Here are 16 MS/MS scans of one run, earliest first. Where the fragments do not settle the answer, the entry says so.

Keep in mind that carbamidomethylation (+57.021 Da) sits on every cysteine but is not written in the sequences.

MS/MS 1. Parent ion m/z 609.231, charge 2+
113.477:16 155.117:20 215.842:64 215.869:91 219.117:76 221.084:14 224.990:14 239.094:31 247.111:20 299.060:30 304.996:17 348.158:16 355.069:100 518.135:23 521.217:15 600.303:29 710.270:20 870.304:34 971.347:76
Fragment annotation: y3 +TNN at 348.158, b6 at 710.270, b7 +C at 870.304, b8 +T at 971.347
Call: DYSSAWCTNN, tentative
Measured neutral mass: 1216.447 Da

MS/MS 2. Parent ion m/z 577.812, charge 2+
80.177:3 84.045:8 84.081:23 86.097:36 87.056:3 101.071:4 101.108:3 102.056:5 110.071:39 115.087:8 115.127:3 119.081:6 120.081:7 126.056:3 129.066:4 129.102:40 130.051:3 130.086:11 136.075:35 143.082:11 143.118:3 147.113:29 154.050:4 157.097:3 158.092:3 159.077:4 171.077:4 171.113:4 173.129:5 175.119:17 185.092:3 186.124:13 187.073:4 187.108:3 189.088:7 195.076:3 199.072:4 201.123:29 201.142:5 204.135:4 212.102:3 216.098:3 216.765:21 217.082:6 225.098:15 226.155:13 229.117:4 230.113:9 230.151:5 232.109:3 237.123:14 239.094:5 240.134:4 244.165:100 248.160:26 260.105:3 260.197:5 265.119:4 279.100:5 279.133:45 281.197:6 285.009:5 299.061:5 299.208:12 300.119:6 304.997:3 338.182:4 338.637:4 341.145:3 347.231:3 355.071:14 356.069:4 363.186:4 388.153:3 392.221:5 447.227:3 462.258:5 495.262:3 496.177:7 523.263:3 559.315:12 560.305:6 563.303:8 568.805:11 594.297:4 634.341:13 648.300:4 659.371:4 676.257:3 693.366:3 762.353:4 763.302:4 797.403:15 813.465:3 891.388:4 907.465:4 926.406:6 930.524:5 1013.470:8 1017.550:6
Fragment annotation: y1 +K at 147.113, y2 +T at 248.160, y3 +D at 363.186, y4 +V at 462.258, y9 at 930.524, y10 +S at 1017.550, b2 +HS at 225.098, b3 +L at 338.182, b5 +GQ at 523.263, b6 +A at 594.297, b7 +V at 693.366, b9 +VD at 907.465, y1-H2O at 129.102, y1-NH3 at 130.086, y2-H2O at 230.151, precursor-H2O++ at 568.805, immonium Q-NH3 at 84.045, immonium K-NH3 at 84.081, immonium L/I at 86.097, immonium Q at 101.071, immonium K at 101.108, immonium H at 110.071
Call: HSLGQAVVDTK, firm
Calculated monoisotopic mass: 1153.6091 Da | Matched intensity: 31% | Measured neutral mass: 1153.609 Da

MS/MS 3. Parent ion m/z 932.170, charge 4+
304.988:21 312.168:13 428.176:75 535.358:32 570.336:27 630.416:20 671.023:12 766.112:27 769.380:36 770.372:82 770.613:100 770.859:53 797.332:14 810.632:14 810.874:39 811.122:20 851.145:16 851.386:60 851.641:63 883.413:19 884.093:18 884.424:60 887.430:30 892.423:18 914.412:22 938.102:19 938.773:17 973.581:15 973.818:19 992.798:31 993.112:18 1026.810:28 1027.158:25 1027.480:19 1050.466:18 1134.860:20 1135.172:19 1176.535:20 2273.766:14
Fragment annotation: y11 at 1027.480, b8 at 884.424, b10 +EY at 1176.535, b15++ at 851.386, b7-H2O at 769.380
Call: MADIKNNPEYSSFFGVMGASSAM[+15.9949]VFSAMGAAYGTAK via the M+1 peak, speculative; MADIKNNPEYSSFFGVM[+15.9949]GASSAMVFSAMGAAYGTAK via the M+1 peak, speculative; NVHGDIHAGLNGWM[+15.9949]EQRCPLAYYGCTYSQRR, speculative
Measured neutral mass: 3724.651 Da (M+1 peak)

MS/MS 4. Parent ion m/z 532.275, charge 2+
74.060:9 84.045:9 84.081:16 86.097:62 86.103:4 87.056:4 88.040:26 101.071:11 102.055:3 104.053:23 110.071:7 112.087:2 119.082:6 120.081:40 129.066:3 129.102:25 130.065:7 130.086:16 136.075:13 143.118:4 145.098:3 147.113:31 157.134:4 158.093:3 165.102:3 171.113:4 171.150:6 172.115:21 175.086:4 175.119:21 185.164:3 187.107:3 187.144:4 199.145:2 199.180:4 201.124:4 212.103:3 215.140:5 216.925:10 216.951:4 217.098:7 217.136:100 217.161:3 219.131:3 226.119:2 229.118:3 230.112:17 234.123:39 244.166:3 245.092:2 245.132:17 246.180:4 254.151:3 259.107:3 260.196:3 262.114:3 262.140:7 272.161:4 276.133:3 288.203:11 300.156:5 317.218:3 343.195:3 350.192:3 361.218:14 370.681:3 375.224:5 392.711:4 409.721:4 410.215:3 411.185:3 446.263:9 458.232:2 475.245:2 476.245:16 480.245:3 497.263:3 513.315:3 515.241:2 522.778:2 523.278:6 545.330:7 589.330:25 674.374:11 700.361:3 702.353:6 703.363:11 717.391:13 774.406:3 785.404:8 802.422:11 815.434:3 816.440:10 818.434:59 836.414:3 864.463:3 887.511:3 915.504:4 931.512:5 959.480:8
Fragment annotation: no ion series assigned
Call: no peptide assigned
Measured neutral mass: 1062.535 Da

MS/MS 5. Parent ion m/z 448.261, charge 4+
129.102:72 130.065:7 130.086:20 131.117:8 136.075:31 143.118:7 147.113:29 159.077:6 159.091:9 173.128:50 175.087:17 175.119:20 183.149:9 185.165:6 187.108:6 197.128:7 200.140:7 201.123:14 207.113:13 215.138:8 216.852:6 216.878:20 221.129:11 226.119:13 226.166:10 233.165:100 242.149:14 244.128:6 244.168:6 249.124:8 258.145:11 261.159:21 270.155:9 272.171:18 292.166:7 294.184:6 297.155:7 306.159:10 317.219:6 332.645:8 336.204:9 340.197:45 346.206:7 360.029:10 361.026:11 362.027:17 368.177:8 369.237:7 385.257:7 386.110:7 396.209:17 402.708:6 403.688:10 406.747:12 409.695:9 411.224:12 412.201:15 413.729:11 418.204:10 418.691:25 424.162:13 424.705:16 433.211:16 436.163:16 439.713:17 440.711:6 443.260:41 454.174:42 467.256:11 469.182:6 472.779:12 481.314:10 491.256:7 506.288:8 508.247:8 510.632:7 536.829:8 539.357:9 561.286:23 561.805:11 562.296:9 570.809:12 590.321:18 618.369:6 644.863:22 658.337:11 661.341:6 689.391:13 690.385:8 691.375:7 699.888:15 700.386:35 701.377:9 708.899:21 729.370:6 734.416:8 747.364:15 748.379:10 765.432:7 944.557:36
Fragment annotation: no ion series assigned
Call: unassigned
Measured neutral mass: 1789.015 Da

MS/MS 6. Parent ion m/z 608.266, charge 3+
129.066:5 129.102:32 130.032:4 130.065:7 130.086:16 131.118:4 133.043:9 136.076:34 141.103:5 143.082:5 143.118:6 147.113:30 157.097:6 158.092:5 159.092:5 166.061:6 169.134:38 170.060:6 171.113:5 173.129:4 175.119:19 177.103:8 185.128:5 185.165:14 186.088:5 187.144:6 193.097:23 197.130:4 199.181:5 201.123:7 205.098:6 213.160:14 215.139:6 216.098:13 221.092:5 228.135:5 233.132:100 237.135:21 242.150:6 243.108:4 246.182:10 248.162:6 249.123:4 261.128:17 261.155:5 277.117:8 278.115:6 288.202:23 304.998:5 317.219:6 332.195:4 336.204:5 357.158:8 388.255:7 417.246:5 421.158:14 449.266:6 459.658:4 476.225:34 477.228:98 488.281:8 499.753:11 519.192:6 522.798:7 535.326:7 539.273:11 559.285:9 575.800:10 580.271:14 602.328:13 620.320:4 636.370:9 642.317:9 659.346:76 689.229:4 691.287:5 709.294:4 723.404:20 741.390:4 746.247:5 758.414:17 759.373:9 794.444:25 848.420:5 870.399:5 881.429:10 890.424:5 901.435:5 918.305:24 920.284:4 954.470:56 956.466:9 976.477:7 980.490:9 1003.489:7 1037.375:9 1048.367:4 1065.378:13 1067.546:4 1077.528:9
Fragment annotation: y1 +R at 175.119, y2 +I at 288.202, y3 +E at 417.246, y4 +A at 488.281, y5 +N at 602.328, y6 +G at 659.346, y7 +V at 758.414, y10 +N[+0.9840]GF at 1077.528, y10++ at 539.273, b5 at 689.229, b6 +G at 746.247, b8 +N[+0.9840]G at 918.305, b8++ at 459.658, b9 +F at 1065.378, y1-NH3 at 158.092, y6-NH3 at 642.317, y7-NH3 at 741.390, b9-NH3 at 1048.367, a1 at 133.043, a9 at 1037.375, internal-GNA at 243.108
Call: CFDHEGN[+0.9840]GFVGNAEIR, firm
Calculated monoisotopic mass: 1821.7740 Da | Matched intensity: 22% | Measured neutral mass: 1821.776 Da

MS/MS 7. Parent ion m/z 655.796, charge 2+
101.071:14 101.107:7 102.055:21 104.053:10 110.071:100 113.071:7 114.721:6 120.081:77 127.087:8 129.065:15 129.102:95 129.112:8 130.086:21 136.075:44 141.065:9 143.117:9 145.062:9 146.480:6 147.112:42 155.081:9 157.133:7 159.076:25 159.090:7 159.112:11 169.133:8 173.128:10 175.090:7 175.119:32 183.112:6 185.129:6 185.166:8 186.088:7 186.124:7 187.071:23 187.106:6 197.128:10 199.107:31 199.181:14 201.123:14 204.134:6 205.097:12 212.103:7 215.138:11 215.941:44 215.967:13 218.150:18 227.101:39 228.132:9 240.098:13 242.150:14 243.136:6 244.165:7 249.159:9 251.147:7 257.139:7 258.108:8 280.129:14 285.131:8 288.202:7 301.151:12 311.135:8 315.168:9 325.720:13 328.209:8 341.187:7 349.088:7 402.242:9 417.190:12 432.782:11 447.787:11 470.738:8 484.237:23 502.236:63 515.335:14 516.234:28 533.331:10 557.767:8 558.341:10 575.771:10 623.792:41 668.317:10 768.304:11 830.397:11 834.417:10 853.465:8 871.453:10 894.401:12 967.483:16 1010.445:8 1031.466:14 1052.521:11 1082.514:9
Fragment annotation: y3 +FGG at 280.129, y4 +H at 417.190, y7 +GM[+15.9949]F at 768.304, y9 +EL at 1010.445, b2 +KG at 186.124, b3 +D at 301.151, b8 at 894.401, b9 +H at 1031.466, b9++ at 516.234, a1 at 101.107, precursor-CH4SO++ at 623.792, immonium E at 102.055, immonium M at 104.053, immonium H at 110.071, immonium F at 120.081
Call: KGDELGM[+15.9949]FHFGG, tentative
Measured neutral mass: 1309.577 Da

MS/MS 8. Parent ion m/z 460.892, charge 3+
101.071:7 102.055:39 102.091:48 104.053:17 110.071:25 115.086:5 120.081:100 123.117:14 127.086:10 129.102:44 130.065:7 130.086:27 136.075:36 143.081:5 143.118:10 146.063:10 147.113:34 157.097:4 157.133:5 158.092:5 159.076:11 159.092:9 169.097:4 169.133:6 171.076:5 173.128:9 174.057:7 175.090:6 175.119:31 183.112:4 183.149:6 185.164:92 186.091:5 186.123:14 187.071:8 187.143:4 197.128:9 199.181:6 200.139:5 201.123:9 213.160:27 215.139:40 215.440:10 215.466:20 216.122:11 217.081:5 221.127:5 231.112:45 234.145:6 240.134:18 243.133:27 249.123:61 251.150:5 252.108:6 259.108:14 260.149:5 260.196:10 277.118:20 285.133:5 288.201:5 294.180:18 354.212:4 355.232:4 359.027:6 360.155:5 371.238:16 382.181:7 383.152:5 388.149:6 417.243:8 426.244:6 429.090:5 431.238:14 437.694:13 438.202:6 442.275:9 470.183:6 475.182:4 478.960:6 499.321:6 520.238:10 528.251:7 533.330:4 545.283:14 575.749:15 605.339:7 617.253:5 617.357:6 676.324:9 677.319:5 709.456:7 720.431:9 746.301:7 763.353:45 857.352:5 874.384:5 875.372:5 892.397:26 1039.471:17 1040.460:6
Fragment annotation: no ion series assigned
Call: unknown
Measured neutral mass: 1379.654 Da

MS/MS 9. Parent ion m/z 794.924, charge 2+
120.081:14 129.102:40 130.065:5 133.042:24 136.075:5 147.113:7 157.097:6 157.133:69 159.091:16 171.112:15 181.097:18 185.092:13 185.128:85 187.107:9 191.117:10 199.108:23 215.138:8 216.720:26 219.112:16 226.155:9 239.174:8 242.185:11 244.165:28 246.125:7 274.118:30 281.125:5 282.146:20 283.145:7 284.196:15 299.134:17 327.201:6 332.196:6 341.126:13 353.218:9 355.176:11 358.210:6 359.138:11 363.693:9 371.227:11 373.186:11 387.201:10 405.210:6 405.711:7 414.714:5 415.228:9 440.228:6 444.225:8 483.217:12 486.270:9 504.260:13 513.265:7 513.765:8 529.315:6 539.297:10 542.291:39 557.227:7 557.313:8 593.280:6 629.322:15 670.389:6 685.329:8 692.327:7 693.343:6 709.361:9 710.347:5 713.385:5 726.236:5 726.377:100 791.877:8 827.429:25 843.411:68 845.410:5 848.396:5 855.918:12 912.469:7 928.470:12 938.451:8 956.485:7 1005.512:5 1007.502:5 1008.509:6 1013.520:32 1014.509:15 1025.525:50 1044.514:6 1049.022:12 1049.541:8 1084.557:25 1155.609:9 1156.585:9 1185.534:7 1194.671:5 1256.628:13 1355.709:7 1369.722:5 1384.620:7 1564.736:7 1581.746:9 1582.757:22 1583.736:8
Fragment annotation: y4 at 504.260, y7 +PNQ at 843.411, y8 +L at 956.485, y9 +G at 1013.520, y10 +A at 1084.557, y11 +A at 1155.609, y12 +T at 1256.628, y13 +I at 1369.722, b2 +AF at 219.112, b3 +I at 332.196, b4-H2O at 415.228, b5-H2O at 486.270, b6-H2O at 557.313, a2 at 191.117, immonium F at 120.081
Call: AFITAAGLPNQPMTR via the M+1 peak, firm
Calculated monoisotopic mass: 1586.8239 Da | Matched intensity: 17% | Measured neutral mass: 1587.833 Da (M+1 peak)

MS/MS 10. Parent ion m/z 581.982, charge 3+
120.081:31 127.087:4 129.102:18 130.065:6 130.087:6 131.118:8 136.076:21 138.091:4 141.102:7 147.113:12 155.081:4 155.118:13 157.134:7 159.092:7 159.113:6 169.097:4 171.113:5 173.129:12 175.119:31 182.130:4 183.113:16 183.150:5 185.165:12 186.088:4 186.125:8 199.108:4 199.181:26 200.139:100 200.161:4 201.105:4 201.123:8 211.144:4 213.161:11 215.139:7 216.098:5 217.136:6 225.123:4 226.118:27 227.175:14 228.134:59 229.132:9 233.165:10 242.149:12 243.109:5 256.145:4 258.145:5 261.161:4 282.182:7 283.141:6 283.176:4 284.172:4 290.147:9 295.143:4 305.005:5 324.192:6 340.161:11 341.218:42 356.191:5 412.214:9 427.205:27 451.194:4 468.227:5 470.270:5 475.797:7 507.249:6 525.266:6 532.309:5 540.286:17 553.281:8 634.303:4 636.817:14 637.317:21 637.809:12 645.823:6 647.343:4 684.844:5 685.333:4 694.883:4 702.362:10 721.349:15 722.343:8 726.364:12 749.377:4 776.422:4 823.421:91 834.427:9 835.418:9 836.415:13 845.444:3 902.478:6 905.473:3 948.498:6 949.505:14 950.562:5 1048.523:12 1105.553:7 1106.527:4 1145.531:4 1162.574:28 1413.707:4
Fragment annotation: no ion series assigned
Call: no peptide assigned
Measured neutral mass: 1742.924 Da

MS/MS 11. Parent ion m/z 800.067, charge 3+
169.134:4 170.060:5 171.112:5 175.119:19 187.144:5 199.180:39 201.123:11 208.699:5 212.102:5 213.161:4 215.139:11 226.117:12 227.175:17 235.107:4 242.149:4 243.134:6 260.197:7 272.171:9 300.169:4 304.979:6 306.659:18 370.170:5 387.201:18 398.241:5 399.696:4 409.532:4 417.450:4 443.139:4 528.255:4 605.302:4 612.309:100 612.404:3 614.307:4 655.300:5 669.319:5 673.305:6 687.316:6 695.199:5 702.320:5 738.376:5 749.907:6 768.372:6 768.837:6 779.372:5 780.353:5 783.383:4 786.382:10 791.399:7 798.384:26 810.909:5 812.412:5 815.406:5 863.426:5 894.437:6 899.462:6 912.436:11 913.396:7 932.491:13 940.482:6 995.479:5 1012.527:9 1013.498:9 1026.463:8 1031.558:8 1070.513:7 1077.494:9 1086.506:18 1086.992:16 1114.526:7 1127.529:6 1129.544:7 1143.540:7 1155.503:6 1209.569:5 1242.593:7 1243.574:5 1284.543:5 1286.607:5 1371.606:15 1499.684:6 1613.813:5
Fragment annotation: no ion series assigned
Call: unidentified
Measured neutral mass: 2397.179 Da

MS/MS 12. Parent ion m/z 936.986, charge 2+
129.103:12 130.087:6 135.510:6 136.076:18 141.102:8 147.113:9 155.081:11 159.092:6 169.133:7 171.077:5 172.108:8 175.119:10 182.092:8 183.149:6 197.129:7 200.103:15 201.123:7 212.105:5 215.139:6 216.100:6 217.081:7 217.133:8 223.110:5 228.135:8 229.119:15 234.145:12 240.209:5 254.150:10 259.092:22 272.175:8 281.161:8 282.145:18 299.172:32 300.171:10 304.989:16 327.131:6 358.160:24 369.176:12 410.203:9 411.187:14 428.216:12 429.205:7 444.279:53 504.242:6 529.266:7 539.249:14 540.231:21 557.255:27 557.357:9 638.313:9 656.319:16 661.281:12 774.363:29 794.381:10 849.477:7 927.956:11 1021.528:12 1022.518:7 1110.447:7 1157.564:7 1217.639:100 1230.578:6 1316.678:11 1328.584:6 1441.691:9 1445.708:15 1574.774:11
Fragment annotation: no ion series assigned
Call: unassigned
Measured neutral mass: 1871.957 Da

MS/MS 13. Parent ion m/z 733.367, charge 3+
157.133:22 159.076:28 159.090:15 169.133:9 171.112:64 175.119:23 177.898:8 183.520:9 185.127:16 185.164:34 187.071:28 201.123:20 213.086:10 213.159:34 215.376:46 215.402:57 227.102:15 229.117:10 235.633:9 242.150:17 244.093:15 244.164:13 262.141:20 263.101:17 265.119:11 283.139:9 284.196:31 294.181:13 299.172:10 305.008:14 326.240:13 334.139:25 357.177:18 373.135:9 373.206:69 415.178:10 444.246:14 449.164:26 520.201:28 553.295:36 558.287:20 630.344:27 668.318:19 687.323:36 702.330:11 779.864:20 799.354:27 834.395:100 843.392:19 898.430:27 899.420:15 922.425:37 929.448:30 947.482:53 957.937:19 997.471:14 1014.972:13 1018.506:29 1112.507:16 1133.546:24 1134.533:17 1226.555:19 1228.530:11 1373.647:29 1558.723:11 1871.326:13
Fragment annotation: y2 +DK at 262.141, y4 +YK at 553.295, y5 +N[+0.9840] at 668.318, y6 +M at 799.354, y7 +V at 898.430, y9 +DV at 1112.507, y10 +N at 1226.555, y11 +F at 1373.647, y11++ at 687.323, y13 +GQ at 1558.723, y13++ at 779.864, y16++ +GDL at 922.425, y17++ +A at 957.937, b2 +AV at 171.112, b3 +L at 284.196, y3-NH3 at 373.206, internal-LAG at 242.150, internal-AGD at 244.093, internal-LGQ at 299.172, internal-LAGD at 357.177
Call: AVLAGDLGQFNDVVMN[+0.9840]YKDK, firm
Calculated monoisotopic mass: 2197.0725 Da | Matched intensity: 35% | Measured neutral mass: 2197.079 Da

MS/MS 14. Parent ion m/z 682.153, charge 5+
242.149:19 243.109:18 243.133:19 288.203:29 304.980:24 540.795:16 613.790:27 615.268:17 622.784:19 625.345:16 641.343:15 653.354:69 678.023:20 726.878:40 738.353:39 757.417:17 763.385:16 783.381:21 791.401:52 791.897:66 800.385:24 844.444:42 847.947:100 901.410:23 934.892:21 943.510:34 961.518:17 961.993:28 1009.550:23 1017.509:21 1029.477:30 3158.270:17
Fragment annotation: no ion series assigned
Call: unknown
Measured neutral mass: 3405.729 Da

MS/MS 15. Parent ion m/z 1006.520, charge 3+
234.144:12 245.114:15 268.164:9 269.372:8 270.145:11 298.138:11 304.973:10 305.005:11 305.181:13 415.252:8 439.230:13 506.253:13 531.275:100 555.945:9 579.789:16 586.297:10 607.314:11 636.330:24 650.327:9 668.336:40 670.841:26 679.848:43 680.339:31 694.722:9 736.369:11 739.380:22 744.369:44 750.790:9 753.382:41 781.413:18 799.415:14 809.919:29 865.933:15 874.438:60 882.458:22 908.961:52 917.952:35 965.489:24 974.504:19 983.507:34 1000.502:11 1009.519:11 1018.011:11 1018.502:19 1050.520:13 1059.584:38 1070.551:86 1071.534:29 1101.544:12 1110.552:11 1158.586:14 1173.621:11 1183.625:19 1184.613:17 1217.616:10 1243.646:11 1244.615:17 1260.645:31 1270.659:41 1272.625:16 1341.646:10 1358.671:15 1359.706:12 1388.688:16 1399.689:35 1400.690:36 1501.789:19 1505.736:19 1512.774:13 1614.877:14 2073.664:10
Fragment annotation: no ion series assigned
Call: no confident match
Measured neutral mass: 3016.538 Da

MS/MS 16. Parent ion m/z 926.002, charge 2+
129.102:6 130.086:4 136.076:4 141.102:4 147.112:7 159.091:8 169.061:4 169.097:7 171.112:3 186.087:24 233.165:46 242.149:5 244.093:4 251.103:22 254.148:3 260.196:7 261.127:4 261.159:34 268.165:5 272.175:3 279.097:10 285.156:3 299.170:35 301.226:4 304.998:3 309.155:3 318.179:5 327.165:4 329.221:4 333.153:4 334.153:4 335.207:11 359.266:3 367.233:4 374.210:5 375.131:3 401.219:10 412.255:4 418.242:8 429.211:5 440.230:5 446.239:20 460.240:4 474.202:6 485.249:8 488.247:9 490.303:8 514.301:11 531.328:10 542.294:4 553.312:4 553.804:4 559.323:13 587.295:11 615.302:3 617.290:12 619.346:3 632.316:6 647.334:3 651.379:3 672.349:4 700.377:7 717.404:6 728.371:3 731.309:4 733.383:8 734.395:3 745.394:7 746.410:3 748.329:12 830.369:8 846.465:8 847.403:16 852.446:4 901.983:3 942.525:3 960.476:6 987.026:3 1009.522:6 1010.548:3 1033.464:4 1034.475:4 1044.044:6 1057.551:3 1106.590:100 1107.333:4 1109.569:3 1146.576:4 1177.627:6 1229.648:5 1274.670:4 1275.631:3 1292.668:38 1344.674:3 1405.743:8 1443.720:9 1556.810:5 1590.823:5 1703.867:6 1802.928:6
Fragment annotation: no ion series assigned
Call: unassigned
Measured neutral mass: 1849.989 Da

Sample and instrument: Digestion protease: trypsin. Acquisition details: instrument Q Exactive HF-X, fragmentation HCD.